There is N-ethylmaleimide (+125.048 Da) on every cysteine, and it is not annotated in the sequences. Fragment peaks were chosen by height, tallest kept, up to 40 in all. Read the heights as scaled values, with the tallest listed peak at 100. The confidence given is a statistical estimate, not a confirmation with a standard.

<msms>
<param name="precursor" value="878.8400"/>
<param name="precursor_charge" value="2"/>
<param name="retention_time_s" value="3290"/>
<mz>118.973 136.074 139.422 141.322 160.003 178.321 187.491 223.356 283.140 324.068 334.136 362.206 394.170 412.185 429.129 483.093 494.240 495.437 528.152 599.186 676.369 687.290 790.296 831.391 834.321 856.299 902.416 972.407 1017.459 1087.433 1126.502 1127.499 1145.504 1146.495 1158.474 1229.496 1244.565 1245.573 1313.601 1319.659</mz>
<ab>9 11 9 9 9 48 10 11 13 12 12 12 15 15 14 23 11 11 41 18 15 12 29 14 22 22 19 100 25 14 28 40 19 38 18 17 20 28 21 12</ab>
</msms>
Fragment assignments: 972.407: y7; 1087.433: y8; 1158.474: y9; 1229.496: y10; 528.152: b3; 599.186: b4; 136.074: immonium Y
Best hit: CCAAADPHECYAK
Confidence: 90%
Calculated mass: 1755.6691 Da
Precursor error: -2.1 ppm
Matched intensity: 26%
Source protein: Albumin (ALB, P02768)
Residues: 384-396
Measured neutral mass: 1755.665 Da
Order taken from the database: C1-A3, P7-K13

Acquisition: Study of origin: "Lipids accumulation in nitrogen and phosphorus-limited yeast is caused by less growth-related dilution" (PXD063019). Species in the dataset: Yarrowia lipolytica and Rhodotorula toruloides. The digesting enzyme was trypsin. Fragmentation by HCD.